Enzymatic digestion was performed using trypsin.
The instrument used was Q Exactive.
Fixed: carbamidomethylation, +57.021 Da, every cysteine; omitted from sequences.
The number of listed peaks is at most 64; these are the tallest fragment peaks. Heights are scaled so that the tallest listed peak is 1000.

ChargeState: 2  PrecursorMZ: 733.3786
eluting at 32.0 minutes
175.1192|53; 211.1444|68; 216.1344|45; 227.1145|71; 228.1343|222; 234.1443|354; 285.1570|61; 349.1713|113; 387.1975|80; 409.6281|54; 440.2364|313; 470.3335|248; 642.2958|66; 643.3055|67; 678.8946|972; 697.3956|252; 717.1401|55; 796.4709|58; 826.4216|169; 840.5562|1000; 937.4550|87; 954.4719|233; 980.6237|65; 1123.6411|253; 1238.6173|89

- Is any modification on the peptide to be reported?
  Nope.

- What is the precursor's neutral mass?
  It comes to 1464.743 Da, via (m/z − 1.00728) × 2.

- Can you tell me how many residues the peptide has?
  13 residues in total.

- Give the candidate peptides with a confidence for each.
  VQGNIQALSDHQR
Confidence: secure, 99%

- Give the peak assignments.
  m/z 175.1192: y1
m/z 228.1343: b2
m/z 285.1570: b3
m/z 440.2364: y3
m/z 642.2958: y5
m/z 826.4216: y7
m/z 937.4550: y8-NH3
m/z 954.4719: y8
m/z 1238.6173: y11

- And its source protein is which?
  Uncharacterized protein si:ch211-183d21.1 (si:ch211-183d21.1, A0A1S3NFZ3), residues 839 to 851.

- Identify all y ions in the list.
  y1, y3, y5, y7, y8 and y11.